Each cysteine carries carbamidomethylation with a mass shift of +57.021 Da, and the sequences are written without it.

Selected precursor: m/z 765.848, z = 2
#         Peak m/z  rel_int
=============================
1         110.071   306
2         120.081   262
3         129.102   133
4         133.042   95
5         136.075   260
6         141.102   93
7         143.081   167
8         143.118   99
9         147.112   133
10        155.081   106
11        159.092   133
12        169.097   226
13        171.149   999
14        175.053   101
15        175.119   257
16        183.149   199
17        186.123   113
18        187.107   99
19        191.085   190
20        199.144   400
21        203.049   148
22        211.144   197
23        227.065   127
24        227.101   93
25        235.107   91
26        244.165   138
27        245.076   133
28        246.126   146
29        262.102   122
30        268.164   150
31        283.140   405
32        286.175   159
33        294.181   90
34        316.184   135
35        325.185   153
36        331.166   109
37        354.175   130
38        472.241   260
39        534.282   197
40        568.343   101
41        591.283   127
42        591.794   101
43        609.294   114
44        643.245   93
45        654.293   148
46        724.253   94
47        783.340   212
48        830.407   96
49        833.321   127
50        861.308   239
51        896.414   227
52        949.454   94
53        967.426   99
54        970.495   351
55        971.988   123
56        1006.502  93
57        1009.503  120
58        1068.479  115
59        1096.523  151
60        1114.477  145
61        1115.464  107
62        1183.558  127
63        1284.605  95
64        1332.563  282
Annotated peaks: 171.149: a2, 199.144: b2, 110.071: immonium H, 1332.563: y11, 120.081: immonium F, 472.241: y4, 286.175: b3, 325.185: int(PLN), 268.164: b3-H2O, 1114.477: y9, 245.076: y2-NH3, 591.283: y5-H2O, 262.102: y2, 609.294: y5
Best candidate: VVSMDENFHPLNE
Confidence: very high
Other candidates: -
PTMs: none
Chemical formula: C66H99N17O23S
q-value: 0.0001
Source protein: Alpha-2-macroglobulin (A2M, P01023)
Precursor neutral mass: 1529.681 Da
Order not shown by the fragments: D5-F8, P10-L11, N12-E13

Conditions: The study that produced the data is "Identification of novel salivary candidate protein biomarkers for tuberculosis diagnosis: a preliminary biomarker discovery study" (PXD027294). Organism: Homo sapiens. Recorded for this sample: material: saliva. Protein digestion was performed with trypsin. MS2 spectra: HCD, acquired on Q Exactive.